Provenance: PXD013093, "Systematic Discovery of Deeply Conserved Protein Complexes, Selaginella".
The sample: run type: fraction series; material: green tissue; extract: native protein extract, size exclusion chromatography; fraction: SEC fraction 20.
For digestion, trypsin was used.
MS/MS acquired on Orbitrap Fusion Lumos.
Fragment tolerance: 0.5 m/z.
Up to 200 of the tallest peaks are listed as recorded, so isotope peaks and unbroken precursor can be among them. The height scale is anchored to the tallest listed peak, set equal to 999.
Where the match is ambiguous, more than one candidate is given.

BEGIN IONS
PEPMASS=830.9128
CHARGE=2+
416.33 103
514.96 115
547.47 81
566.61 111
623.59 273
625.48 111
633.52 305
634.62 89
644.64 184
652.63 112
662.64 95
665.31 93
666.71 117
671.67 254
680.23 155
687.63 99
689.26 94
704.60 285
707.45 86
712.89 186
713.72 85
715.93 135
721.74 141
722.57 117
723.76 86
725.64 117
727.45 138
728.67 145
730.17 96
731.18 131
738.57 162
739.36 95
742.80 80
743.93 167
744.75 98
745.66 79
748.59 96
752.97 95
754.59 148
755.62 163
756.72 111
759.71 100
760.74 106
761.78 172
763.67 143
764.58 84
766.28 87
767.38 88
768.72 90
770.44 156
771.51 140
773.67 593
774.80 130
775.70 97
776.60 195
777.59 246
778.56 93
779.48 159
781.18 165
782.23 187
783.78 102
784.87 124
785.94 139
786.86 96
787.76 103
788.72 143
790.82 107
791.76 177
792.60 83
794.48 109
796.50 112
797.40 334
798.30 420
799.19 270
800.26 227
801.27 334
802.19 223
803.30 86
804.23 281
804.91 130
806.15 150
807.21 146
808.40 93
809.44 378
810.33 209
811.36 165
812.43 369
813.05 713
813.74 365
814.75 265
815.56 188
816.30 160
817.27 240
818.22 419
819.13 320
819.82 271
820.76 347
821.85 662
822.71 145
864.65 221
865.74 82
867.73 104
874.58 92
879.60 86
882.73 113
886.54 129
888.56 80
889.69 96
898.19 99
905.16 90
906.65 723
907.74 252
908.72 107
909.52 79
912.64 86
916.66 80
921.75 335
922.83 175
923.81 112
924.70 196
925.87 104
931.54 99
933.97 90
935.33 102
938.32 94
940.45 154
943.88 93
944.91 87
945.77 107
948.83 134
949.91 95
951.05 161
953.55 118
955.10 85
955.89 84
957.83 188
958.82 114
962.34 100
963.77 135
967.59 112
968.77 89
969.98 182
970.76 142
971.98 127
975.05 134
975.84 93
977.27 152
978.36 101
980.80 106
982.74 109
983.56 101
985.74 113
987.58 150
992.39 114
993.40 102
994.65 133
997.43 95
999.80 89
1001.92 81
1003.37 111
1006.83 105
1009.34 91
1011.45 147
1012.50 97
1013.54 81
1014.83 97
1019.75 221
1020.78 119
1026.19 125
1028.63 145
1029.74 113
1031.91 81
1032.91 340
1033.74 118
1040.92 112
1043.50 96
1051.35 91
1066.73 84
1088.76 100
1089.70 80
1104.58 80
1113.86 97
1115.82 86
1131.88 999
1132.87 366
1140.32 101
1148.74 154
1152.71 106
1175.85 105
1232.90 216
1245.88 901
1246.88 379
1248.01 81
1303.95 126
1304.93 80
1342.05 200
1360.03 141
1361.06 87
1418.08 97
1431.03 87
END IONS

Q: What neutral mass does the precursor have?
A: Evaluating 2 × (m/z − 1.00728) gives 1659.811 Da.

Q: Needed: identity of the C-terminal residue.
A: Lysine, written K.

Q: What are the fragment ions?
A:
m/z 633.52: y5
m/z 704.60: y6 +A
m/z 906.65: y8 +AM
m/z 1019.75: y9 +I
m/z 1148.74: y10 +E
m/z 1245.88: y11 +P
m/z 416.33: b4
m/z 755.62: b7 +PEI
m/z 1028.63: b10 +AMA
m/z 1175.85: b11 +F
m/z 625.48: b6-17
m/z 821.85: precursor-18^2+
m/z 634.62: y5 13C
m/z 907.74: y8 13C
m/z 1020.78: y9 13C
m/z 1029.74: b10 13C
m/z 1246.88: y11 13C

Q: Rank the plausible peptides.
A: MVANPEIAMAFQNPK [99%]